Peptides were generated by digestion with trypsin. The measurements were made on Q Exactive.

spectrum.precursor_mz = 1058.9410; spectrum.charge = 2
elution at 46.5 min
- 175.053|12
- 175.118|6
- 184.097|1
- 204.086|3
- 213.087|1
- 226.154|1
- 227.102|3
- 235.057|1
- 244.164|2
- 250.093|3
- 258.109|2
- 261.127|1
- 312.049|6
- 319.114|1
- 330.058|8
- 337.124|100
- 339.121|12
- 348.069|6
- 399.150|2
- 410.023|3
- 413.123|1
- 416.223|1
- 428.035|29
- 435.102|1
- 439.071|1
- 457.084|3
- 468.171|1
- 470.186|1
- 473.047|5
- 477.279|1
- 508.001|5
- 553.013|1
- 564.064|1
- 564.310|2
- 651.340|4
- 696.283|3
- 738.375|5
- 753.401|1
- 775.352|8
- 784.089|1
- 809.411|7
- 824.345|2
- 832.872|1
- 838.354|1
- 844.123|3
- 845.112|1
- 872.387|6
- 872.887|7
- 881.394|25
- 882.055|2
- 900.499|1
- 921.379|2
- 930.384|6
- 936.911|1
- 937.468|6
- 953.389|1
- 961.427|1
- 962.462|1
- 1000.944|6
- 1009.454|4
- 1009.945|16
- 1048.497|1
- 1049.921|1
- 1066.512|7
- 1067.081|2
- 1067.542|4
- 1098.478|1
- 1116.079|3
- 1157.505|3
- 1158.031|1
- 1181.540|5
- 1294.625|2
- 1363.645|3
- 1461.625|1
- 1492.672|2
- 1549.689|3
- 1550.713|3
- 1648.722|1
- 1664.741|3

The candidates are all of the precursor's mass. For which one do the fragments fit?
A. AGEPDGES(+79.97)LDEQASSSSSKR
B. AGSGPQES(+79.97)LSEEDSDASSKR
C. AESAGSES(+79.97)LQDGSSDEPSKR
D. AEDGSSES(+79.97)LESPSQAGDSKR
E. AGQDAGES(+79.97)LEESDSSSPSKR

The peptide is AGEPDGES(+79.97)LDEQASSSSSKR (A).

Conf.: near certain
Assigned peaks:
  175.12 y1
  477.28 y4
  564.31 y5
  651.34 y6
  738.38 y7
  809.41 y8
  937.47 y9
  1066.51 y10
  1181.54 y11
  1294.63 y12
  1461.63 y13
  824.35 y15++
  930.38 y17++
  258.11 b3
  470.19 b5
  1048.50 y10-H2O
  1363.65 y13-H3PO4
  1492.67 y14-H3PO4
  775.35 y15-H3PO4++
  1664.74 y16-H3PO4
  832.87 y16-H3PO4++
  881.39 y17-H3PO4++
  921.38 y17-H2O++
  838.35 b9-H3PO4
  953.39 b10-H3PO4
  1009.95 precursor-H3PO4++
  1049.92 precursor-H2O++
  399.15 internal GEPD